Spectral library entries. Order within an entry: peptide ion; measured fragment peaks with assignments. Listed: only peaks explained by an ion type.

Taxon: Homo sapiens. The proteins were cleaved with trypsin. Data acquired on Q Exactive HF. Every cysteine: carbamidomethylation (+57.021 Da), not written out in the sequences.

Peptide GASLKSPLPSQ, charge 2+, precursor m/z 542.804
mz 101.072 abund 194 [a2] / mz 129.067 abund 147 [b2] / mz 130.050 abund 522 [y1-NH3] / mz 147.077 abund 855 [y1] / mz 157.097 abund 184 [internal SP-CO] /
mz 173.130 abund 94 [internal SL-CO] / mz 185.092 abund 403 [internal SP] / mz 201.124 abund 128 [internal SL] / mz 216.099 abund 132 [b3] / mz 217.081 abund 106 [y2-NH3] /
mz 234.109 abund 682 [y2] / mz 313.151 abund 213 [y3-H2O] / mz 331.160 abund 1000 [y3] / mz 641.358 abund 122 [b7] / mz 754.446 abund 511 [b8]
How sure: very high